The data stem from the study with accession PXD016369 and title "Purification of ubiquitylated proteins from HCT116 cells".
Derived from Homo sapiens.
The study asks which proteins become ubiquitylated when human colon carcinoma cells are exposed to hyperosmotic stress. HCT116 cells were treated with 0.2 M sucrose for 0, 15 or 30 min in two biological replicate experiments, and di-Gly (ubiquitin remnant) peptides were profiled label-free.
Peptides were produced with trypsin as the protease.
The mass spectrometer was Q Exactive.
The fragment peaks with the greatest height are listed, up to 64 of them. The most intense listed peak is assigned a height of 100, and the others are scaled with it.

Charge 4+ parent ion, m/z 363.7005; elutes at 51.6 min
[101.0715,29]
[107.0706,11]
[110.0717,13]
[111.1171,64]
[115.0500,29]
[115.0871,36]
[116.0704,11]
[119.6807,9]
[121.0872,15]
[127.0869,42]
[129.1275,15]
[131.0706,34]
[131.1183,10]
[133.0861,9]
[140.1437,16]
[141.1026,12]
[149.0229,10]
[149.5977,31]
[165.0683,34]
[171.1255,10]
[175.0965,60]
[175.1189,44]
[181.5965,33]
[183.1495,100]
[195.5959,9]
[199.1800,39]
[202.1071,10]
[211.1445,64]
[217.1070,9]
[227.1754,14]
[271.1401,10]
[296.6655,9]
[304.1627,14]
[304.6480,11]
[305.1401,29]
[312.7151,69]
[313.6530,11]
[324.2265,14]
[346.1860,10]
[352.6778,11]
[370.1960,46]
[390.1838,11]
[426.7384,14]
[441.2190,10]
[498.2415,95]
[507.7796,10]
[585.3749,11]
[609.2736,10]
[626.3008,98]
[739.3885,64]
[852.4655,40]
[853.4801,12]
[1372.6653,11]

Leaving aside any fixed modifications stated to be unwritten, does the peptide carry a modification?
Yes. What should be reported: oxidation on M1 and a diglycine remnant of ubiquitin on K2.

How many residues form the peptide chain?
11 residues long.

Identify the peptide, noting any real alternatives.
M(ox)K(gg)PILLQGHER, firm

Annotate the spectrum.
101.0715,imm(Q)
110.0717,imm(H)
175.1189,y1
195.5959,b2^2
304.1627,y2
304.6480,y5-H2O^2
305.1401,y5-NH3^2
313.6530,y5^2
324.2265,int. PIL
370.1960,y6^2
390.1838,b2
426.7384,y7^2
441.2190,y3
498.2415,y4
609.2736,y5-NH3
626.3008,y5
739.3885,y6
852.4655,y7

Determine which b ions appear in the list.
b2.

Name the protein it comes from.
Eukaryotic translation initiation factor 3 subunit I (EIF3I, Q13347), residues 1 to 11.